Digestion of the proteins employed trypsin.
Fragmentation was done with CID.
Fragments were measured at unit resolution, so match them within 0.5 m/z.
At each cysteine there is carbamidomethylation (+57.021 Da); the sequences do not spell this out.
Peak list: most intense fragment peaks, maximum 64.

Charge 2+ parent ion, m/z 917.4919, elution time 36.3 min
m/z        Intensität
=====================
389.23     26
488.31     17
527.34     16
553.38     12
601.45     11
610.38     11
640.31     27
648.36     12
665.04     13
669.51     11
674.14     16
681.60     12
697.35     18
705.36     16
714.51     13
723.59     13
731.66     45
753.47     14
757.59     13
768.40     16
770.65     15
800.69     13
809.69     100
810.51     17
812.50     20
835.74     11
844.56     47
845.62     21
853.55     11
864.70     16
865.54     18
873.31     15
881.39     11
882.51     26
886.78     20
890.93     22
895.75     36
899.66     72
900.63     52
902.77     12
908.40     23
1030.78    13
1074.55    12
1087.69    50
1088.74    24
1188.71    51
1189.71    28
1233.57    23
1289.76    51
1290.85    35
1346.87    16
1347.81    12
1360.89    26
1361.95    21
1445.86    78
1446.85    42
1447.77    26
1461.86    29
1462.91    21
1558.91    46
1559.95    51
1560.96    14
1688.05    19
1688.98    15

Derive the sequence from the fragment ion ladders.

At charge 2+, a precursor m/z of 917.4919 gives a neutral mass of 1832.969 Da.

Take water plus a proton (19.018) as the start and read the y series from the C-terminus:
y ion 389.23: +370.21 = an open gap
y ion 488.31: +99.08 = V
y ion 601.45: +113.14 = L/I
y ion 757.59: +156.14 = R
y ion 844.56: +86.97 = S
y ion 1030.78: +186.22 = W
y ion 1087.69: +56.91 = G
y ion 1188.71: +101.02 = T
y ion 1289.76: +101.05 = T
y ion 1360.89: +71.13 = A
y ion 1461.86: +100.97 = T
y ion 1560.96: +99.10 = V
MH+ - last y ion: 273.02 = a mass that would fit C(+57.02) + L/I, or S + W

b series, read from the N-terminus, starting from a proton (1.007):
b ion 1233.57: +1232.56 = an open gap
b ion 1445.86: +212.29 = a mass that would fit D + P, or L/I + V
b ion 1558.91: +113.05 = L/I
b ion 1688.05: +129.14 = E
What remains between the final b ion and the whole peptide (MH+, less water)? 127.92 = K/Q

So far the sequence reads <273.02>VTATTGWSRLVLE(K/Q), with masses in place of the unread parts. Any L could be I.

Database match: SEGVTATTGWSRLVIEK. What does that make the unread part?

The gap of 273.02 is SEG, calculated 273.096.
The whole peptide comes to 1832.963 Da, against 1832.969 measured.

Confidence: firm
Marked peaks:
389.23: y3
488.31: y4
527.34: b6-H2O
601.45: y5
723.59: b14++
731.66: y13++
757.59: y6
809.69: y15++
844.56: y7
845.62: y7 isotope
908.40: p-H2O++
1030.78: y8
1087.69: y9
1088.74: y9 isotope
1188.71: y10
1189.71: y10 isotope
1233.57: b12
1289.76: y11
1290.85: y11 isotope
1360.89: y12
1361.95: y12 isotope
1445.86: b14
1446.85: b14 isotope
1461.86: y13
1462.91: y13 isotope
1558.91: b15
1559.95: b15 isotope
1560.96: y14
1688.05: b16
1688.98: b16 isotope